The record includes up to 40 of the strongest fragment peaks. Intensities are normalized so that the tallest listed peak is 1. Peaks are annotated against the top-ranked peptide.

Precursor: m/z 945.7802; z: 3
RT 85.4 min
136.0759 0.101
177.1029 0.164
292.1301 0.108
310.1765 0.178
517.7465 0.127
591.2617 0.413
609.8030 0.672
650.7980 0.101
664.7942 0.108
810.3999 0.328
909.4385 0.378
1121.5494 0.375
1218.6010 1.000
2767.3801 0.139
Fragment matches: 310.1765 y2 +YK, 810.3999 y7, 1121.5494 y10 +PDV, 1218.6010 y11 +P, 609.8030 y11^2, 292.1301 b2 +[Carbamidomethyl]-FS, 517.7465 b8^2, 591.2617 b9^2 +M[Oxidation], 664.7942 b10^2 +F, 177.1029 a1, 136.0759 imm(Y)
Top candidate: [Carbamidomethyl]-FSKEEIDQM[Oxidation]FAAFPPDVTGNLDYK
Assignment confidence: 0.30
Observed mass: 2834.319 Da

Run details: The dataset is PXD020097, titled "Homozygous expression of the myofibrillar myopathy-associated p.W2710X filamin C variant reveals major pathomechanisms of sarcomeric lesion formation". Material from Mus musculus was analysed. Sample conditions: material: soleus muscle fiber sarcoplasm, laser-microdissected; extract: tryptic digest. Digestion of the proteins employed trypsin. What were the spectra measured on? Q Exactive.